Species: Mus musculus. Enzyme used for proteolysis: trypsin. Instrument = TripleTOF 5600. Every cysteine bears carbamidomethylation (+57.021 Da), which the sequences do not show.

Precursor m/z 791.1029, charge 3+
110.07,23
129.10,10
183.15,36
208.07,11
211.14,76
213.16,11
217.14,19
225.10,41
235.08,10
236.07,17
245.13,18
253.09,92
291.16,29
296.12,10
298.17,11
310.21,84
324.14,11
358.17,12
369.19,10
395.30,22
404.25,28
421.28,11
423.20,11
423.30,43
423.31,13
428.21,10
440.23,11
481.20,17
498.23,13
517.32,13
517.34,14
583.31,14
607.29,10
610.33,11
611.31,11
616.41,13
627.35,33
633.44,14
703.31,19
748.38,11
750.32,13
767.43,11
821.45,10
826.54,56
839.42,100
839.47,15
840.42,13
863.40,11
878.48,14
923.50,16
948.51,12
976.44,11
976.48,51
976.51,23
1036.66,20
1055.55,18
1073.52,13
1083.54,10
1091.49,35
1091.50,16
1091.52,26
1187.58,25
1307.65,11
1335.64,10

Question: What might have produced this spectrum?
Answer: DHPDRELIDPFPIPLVIIGSK, probability 0.99

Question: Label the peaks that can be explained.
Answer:
mz,ion
110.07,Imm-H
129.10,y1-H2O
225.10,a2
235.08,b2-H2O
253.09,b2
291.16,y3
310.21,internal PLV
369.19,internal PDR
404.25,y4
421.28,internal PIPL
423.20,b7-H2O²⁺
423.30,internal IPLV
517.34,y5
616.41,y6
750.32,b6
826.54,y8
863.40,b7
976.48,b8
1036.66,y10
1073.52,b9-H2O
1091.52,b9
1307.65,a11
1335.64,b11

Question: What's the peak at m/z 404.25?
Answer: The signal at m/z 404.25 corresponds to y4, namely the last 4 residues (IGSK), charge 1+.

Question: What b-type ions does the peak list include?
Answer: b2, b6, b7, b8, b9 and b11.

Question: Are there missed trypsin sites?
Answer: Cleavage was missed after R5, for a total of 1.